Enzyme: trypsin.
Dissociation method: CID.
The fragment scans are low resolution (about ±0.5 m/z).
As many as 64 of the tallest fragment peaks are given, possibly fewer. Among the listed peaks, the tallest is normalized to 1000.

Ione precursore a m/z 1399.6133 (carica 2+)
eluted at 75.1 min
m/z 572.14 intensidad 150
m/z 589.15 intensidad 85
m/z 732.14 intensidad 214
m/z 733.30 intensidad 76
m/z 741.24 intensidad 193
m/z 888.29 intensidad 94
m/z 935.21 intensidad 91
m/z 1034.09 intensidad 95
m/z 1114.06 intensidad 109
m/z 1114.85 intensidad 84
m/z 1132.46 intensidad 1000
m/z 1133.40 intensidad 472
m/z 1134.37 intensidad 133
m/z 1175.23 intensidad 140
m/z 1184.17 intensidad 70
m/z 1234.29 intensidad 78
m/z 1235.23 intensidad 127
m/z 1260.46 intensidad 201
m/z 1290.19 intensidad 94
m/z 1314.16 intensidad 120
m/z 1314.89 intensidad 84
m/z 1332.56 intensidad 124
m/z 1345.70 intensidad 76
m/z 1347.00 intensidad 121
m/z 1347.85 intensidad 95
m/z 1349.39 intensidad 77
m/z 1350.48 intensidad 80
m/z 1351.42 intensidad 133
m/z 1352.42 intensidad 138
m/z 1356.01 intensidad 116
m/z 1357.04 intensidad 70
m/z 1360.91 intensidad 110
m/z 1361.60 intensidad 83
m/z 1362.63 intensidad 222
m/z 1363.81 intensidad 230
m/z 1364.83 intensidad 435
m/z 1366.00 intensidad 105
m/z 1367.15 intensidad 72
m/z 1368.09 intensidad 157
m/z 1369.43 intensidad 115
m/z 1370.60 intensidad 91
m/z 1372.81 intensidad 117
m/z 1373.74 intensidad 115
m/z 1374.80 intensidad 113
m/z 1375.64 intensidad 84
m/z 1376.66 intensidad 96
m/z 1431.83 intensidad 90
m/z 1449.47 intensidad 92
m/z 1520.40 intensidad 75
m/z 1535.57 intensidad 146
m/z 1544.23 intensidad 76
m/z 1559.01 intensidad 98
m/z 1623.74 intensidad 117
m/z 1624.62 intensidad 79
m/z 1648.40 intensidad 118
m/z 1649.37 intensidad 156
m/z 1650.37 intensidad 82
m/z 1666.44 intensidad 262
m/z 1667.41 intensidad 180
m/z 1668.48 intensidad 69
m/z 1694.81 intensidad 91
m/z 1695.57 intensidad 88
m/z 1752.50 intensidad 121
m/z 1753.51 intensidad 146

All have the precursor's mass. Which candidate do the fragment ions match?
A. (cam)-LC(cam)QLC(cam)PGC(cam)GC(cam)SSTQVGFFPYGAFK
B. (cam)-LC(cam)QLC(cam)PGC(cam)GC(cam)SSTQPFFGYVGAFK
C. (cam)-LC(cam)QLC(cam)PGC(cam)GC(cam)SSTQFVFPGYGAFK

B - (cam)-LC(cam)QLC(cam)PGC(cam)GC(cam)SSTQPFFGYVGAFK. In terms of matched b and y ions, the counts are 14 for A, 16 for B and 14 for C.

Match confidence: high, 85%
Peak labels: 572.14 is b4 | 732.14 is b5 | 733.30 is b5 isotope | 741.24 is y7 | 888.29 is y8 | 1034.09 is y19++ | 1114.06 is y20++ | 1132.46 is y10 | 1133.40 is y10 isotope | 1234.29 is y22++ | 1235.23 is a10 | 1260.46 is y11 | 1350.48 is b11 | 1361.60 is y12 | 1520.40 is b13-H2O | 1535.57 is y14 | 1648.40 is b14-H2O | 1649.37 is b14-NH3 | 1650.37 is b14-NH3 isotope | 1666.44 is b14 | 1667.41 is b14 isotope | 1752.50 is y16 | 1753.51 is y16 isotope